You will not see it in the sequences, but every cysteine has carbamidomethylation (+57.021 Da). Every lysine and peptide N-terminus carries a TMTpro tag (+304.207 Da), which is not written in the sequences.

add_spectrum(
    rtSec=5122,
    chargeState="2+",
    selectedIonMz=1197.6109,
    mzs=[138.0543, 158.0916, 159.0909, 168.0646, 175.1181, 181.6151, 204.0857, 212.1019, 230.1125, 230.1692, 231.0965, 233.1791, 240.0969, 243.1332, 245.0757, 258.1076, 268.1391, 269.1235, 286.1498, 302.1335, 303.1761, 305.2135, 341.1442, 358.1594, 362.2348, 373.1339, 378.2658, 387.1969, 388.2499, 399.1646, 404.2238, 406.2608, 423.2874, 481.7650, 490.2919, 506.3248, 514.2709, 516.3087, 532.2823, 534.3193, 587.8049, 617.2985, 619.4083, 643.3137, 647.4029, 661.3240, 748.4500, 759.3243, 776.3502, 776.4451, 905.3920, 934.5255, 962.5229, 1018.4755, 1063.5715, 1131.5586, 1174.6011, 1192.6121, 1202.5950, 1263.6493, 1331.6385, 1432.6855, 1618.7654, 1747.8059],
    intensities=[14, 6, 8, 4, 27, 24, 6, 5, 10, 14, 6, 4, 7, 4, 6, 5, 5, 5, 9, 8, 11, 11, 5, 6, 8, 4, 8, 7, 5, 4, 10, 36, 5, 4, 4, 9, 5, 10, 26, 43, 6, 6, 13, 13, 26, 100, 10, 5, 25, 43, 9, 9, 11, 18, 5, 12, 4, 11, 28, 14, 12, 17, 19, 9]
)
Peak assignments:
175.1181  y1 +R
303.1761  y2 +Q
404.2238  y3 +T
532.2823  y4 +Q
661.3240  y5 +E
776.3502  y6 +D
905.3920  y7 +E
1018.4755  y8 +L
1131.5586  y9 +I
1202.5950  y10 +A
1331.6385  y11 +E
1432.6855  y12 +T
1618.7654  y13 +W
1747.8059  y14 +E
406.2608  b1 +T
534.3193  b2 +Q
647.4029  b3 +L
776.4451  b4 +E
962.5229  b5 +W
1063.5715  b6 +T
1192.6121  b7 +E
1263.6493  b8 +A
158.0916  y1-NH3
286.1498  y2-NH3
387.1969  y3-NH3
514.2709  y4-H2O
643.3137  y5-H2O
759.3243  y6-NH3
516.3087  b2-H2O
1174.6011  b7-H2O
378.2658  a1
506.3248  a2
619.4083  a3
748.4500  a4
934.5255  a5
212.1019  QT-H2O internal
230.1125  QT internal
231.0965  TE internal
240.0969  EQ-H2O internal
243.1332  LE internal
245.0757  ED internal
258.1076  EQ internal
302.1335  TEA internal
358.1594  LED internal
373.1339  DEQ internal
159.0909  imm W
305.2135  whole tag
What it could be:
1) TQLEWTEAILEDEQTQR: confident
Mods: only the fixed ones | Chemical formula: C97[13C]7H165N25[15N]2O37 | Calculated mass: 2393.2035 Da | Error: +1.6 ppm | Bonds covered: 16 of 16 | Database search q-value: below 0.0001 | Source protein: Ribosome-binding protein 1 (RRBP1, Q9P2E9) | Location: 1292-1308 | Taxon: Homo sapiens | Precursor neutral mass: 2393.207 Da | Order taken from the database: none

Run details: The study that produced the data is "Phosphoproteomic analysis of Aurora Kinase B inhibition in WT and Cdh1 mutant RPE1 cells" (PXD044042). The biological source of the sample is Homo sapiens. Urea lysis, reduction/alkylation, LysC/trypsin digestion, TMT16 labelling, pooling, Fe-NTA phosphopeptide enrichment, StageTip desalting; hrMS2 on Orbitrap Eclipse (flow-through fractionated by basic reverse phase for RTS-SPS-MS3). Enzymatic digestion was performed using trypsin. MS instrument: Orbitrap Eclipse | fragmentation: HCD.